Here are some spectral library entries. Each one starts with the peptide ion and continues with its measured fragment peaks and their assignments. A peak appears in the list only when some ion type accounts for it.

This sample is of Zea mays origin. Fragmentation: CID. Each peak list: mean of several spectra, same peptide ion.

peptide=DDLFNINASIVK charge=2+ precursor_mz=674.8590
231.054 12 (b2)
246.178 3 (y2)
262.109 4 (int. FN)
316.143 9 (a3)
342.174 3 (int. NIN)
344.137 39 (b3)
446.289 11 (y4)
463.208 3 (a4)
473.197 4 (b4-H2O)
490.221 3 (int. DLFN)
491.209 9 (b4)
503.285 3 (y9++)
517.325 10 (y5)
559.831 3 (y10++)
588.221 9 (b5-NH3)
605.249 13 (b5)
614.338 3 (y6-NH3)
631.369 63 (y6)
665.842 5 (prec-H2O++)
666.333 9 (prec-NH3++)
701.299 5 (b6-NH3)
718.329 10 (b6)
726.439 3 (y7-H2O)
744.449 49 (y7)
840.479 3 (y8-H2O)
841.460 10 (y8-NH3)
858.489 100 (y8)
903.405 4 (b8)
988.531 13 (y9-NH3)
1005.556 59 (y9)
1118.639 6 (y10)
Est. probability: 99%

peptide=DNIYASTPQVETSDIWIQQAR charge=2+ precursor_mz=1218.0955
246.150 45 (y2)
343.153 23 (b3)
374.211 29 (y3)
391.191 20 (int. NIY)
488.208 34 (b4-H2O)
502.267 100 (y4)
506.213 55 (b4)
577.255 40 (b5)
615.355 44 (y5)
636.291 18 (a6)
646.281 47 (b6-H2O)
647.266 25 (b6-NH3)
664.285 42 (b6)
748.327 32 (b7-NH3)
765.317 49 (b7)
784.380 31 (y6-NH3)
801.425 71 (y6)
802.417 17 (y6 isotope)
1029.536 18 (y8)
1030.523 20 (y8 isotope)
1046.998 25 (y18++)
1116.565 41 (y9)
1209.590 35 (prec-NH3++)
1346.677 16 (y11)
1347.667 17 (y11 isotope)
Est. probability: 99%

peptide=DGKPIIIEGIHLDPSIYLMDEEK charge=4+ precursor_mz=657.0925
301.145 18 (b3)
405.191 17 (y3)
520.221 17 (y4)
587.320 25 (b11++)
624.368 21 (b6)
651.259 58 (y5)
701.385 26 (b13++)
737.440 11 (b7)
764.339 100 (y6)
784.423 23 (b15-H2O++)
784.920 34 (b15-NH3++)
793.425 27 (b15++)
795.371 32 (y13++)
840.954 19 (b16-H2O++)
849.965 13 (b16++)
927.403 40 (y7)
931.499 8 (b17++)
932.002 11 (b17++ isotope)
Est. probability: 99%

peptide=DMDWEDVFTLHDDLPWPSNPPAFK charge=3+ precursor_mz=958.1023
219.078 8 (a2)
247.070 12 (b2)
362.098 15 (b3)
429.221 11 (y8++)
520.178 26 (a4)
546.167 6 (int. DWED)
548.170 15 (b4)
559.314 7 (y5)
570.787 77 (y10++)
677.212 23 (b5)
752.797 9 (b12++)
760.379 19 (y7)
792.237 12 (b6)
857.438 100 (y8)
866.845 14 (b14++)
891.301 19 (b7)
909.438 7 (y16-NH3++)
915.372 41 (b15++)
991.485 17 (y17++)
1008.408 15 (b16++)
1008.910 23 (b16++ isotope)
1043.515 10 (y9)
1098.532 25 (y19++)
1140.567 26 (y10)
1163.044 23 (y20++)
1256.086 17 (y21++)
1313.601 19 (y22++)
Est. probability: 99%

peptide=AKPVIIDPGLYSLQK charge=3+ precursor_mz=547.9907
453.251 55 (y8++)
475.279 36 (y4)
481.342 18 (a5)
509.336 36 (b5)
622.419 21 (b6)
638.340 100 (y5)
737.444 83 (b7)
751.425 38 (y6)
808.445 65 (y7)
891.516 48 (b9)
905.500 75 (y8)
1020.523 17 (y9)
Est. probability: 99%